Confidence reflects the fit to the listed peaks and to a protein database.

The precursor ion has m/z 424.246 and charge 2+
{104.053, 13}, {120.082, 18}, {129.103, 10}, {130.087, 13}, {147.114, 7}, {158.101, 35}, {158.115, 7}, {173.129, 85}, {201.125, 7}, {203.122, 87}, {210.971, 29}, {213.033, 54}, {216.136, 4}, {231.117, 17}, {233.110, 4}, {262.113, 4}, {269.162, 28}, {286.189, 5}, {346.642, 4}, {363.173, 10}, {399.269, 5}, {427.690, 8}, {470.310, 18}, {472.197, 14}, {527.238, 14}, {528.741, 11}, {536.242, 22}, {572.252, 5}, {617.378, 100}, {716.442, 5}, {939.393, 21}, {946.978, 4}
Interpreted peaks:
286.189 y2+
399.269 y3+
470.310 y4+
617.378 y5+
716.442 y6+
231.117 b2+
269.162 y2-NH3+
203.122 a2+
104.053 immonium M
120.082 immonium F
Sequence: MVFAIPR[+14.0157], probability 0.90
Calculated monoisotopic mass: 846.4786 Da
Explained intensity: 44%
Protein: Aerobic glycerol-3-phosphate dehydrogenase (glpD, P18158)
Location: 281-287
Organism: Bacillus subtilis
Order not shown by the fragments: P6-R7

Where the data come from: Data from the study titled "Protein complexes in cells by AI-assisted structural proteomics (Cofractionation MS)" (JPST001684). The analysed material came from Bacillus subtilis subsp. subtilis str. 168. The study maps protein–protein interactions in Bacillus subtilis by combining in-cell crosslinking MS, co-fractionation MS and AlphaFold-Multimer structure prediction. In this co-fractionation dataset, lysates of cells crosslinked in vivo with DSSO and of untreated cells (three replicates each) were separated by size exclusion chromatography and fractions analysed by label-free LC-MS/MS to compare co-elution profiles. Conditions of this sample: strain: 168. Proteolysis: trypsin. Instrument = Q Exactive.